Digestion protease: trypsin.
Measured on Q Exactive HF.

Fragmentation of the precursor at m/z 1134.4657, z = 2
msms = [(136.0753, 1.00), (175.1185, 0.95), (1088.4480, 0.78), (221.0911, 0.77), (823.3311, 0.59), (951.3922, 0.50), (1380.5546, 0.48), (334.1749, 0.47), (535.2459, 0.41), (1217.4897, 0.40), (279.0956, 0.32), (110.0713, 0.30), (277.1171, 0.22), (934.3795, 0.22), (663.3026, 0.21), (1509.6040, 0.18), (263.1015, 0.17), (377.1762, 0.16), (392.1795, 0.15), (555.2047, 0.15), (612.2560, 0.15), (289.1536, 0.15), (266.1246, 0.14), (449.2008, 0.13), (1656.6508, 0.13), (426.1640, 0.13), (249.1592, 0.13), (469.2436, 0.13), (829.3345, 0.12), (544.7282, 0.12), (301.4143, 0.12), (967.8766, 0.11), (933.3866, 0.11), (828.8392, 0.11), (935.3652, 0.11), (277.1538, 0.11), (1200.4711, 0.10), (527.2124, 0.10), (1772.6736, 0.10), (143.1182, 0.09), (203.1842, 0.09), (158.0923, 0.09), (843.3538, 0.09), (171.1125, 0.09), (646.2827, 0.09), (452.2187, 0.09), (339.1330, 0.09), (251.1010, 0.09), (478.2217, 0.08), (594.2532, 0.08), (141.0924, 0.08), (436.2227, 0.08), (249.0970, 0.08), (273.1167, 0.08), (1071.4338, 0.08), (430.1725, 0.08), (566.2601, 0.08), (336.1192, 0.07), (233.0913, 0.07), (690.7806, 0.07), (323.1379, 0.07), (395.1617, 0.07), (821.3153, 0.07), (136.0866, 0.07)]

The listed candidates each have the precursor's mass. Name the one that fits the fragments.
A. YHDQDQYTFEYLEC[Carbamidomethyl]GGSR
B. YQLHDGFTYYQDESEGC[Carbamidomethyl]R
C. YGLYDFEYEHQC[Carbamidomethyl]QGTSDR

It is C, YGLYDFEYEHQC[Carbamidomethyl]QGTSDR.

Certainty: 0.99
Labelled peaks: 110.0713 is immonium H, 136.0753 is immonium Y, 143.1182 is internal GL-CO, 158.0923 is y_1-NH3, 171.1125 is internal GL, 175.1185 is y_1, 221.0911 is b_2, 249.1592 is internal LY-CO, 251.1010 is internal YD-CO, 263.1015 is internal DF, 266.1246 is internal HQ, 273.1167 is y_2-NH3, 277.1171 is internal FE, 277.1538 is internal LY, 279.0956 is internal YD, 334.1749 is b_3, 377.1762 is y_3, 392.1795 is internal LYD, 426.1640 is internal YDF, 430.1725 is internal YEH, 449.2008 is internal GLYD, 478.2217 is y_4, 535.2459 is y_5, 544.7282 is y_9(2+), 555.2047 is internal YDFE, 594.2532 is b_5-H2O, 646.2827 is y_6-NH3, 663.3026 is y_6, 690.7806 is y_11(2+), 823.3311 is y_7, 828.8392 is y_13(2+), 829.3345 is y_13(2+) isotope, 933.3866 is y_8-H2O, 951.3922 is y_8, 967.8766 is y_15(2+), 1088.4480 is y_9, 1200.4711 is y_10-NH3, 1217.4897 is y_10, 1380.5546 is y_11, 1509.6040 is y_12, 1656.6508 is y_13